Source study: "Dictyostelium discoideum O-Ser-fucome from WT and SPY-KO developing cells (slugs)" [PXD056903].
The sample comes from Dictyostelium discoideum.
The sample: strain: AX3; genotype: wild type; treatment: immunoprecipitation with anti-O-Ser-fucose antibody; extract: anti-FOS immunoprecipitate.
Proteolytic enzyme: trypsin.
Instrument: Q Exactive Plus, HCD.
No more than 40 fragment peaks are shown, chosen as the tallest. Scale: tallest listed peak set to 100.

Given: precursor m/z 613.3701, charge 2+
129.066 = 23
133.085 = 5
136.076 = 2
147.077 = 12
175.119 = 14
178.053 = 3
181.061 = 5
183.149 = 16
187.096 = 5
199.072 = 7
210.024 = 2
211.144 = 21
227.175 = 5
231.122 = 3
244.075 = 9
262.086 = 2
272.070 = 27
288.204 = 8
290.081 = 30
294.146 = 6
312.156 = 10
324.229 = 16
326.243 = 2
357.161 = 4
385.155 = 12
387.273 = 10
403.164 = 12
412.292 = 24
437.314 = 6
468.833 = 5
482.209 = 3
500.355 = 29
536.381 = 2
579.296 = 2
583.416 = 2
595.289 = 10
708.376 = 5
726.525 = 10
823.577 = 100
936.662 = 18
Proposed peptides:
  EC[+57.0215]LPLILVLR [99%]
Modified residues: carbamidomethylation on C2 | Elemental formula: C56H100N14O14S | Intensity explained: 80% | From protein: Small ribosomal subunit protein eS4 (rps4, P51405) | Protein positions: 40-49 | Measured neutral mass: 1224.726 Da
Explained peaks: 175.119 [y(1) +R] | 288.204 [y(2) +L] | 387.273 [y(3) +V] | 500.355 [y(4) +L] | 726.525 [y(6) +LI] | 823.577 [y(7) +P] | 412.292 [y(7)(2+)] | 936.662 [y(8) +L] | 468.833 [y(8)(2+)] | 290.081 [b(2) +EC[+57.0215]] | 403.164 [b(3) +L] | 272.070 [b(2)-18] | 385.155 [b(3)-18] | 482.209 [b(4)-18] | 595.289 [b(5)-18] | 708.376 [b(6)-18] | 262.086 [a(2)] | 183.149 [int. LP-28] | 211.144 [int. LP] | 227.175 [int. LI] | 324.229 [int. LPL] | 326.243 [int. ILV] | 437.314 [int. LPLI] | 536.381 [int. PLILV]